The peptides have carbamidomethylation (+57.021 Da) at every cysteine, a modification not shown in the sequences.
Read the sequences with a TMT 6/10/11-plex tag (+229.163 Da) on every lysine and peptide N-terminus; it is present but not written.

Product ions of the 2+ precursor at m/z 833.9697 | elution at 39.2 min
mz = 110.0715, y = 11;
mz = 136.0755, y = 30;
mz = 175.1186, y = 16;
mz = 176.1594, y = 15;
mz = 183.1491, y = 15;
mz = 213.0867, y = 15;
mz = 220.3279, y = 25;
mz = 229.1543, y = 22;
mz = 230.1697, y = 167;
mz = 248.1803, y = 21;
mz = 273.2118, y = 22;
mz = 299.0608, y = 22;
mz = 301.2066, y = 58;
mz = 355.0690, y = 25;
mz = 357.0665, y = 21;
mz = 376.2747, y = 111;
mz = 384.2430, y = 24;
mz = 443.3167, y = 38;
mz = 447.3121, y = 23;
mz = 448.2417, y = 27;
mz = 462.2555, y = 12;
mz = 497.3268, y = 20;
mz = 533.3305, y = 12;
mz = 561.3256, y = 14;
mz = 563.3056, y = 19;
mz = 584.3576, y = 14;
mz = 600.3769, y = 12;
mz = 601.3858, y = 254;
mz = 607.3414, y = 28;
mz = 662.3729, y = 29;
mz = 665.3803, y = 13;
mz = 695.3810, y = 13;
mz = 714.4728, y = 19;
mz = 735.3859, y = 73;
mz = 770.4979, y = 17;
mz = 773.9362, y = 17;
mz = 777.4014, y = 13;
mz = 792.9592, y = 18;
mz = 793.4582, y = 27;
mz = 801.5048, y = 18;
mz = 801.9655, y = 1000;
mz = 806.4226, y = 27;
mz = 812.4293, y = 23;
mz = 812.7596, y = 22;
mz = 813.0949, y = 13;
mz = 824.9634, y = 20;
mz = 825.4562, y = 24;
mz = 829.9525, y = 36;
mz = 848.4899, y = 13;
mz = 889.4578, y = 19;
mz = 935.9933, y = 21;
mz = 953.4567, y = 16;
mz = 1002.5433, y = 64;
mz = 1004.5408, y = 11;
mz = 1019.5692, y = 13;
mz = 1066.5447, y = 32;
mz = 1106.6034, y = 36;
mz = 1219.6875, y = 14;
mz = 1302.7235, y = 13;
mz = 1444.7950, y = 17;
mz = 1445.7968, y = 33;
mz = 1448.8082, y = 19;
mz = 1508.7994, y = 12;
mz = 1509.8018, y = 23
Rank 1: AM(+15.99)ISW(+31.99)SLPQK (prob. 90%)
Mods: oxidation on M2 and dioxidation on W5
Bonds covered: 8 of 9
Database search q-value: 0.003
Source protein: NADH-quinone oxidoreductase subunit B (nuoB, A0A6P1ZN19)
Peak labels: 376.27 -> y1 +K, 601.39 -> y3 +PQ, 714.47 -> y4 +L, 801.50 -> y5 +S, 1019.57 -> y6 +W(+31.99), 1106.60 -> y7 +S, 1219.69 -> y8 +I, 301.21 -> b1 +A, 448.24 -> b2 +M(+15.99), 561.33 -> b3 +I, 953.46 -> b6 +SW(+31.99)S, 1066.54 -> b7 +L, 584.36 -> y3-NH3, 1002.54 -> y6-NH3, 1302.72 -> y9-CH4SO, 384.24 -> b2-CH4SO, 497.33 -> b3-CH4SO, 889.46 -> b6-CH4SO, 273.21 -> a1, 533.33 -> a3, 801.97 -> parent-CH4SO++, 824.96 -> parent-H2O++, 825.46 -> parent-NH3++, 230.17 -> intact tag

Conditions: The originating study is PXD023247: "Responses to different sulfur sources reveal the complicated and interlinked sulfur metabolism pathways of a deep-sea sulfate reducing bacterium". The sample material stems from Oceanidesulfovibrio marinus. Experimental condition: run type: fraction series; strain: CS1; material: cells. Enzyme used for proteolysis: trypsin. Instrument and fragmentation method: Q Exactive Plus, HCD.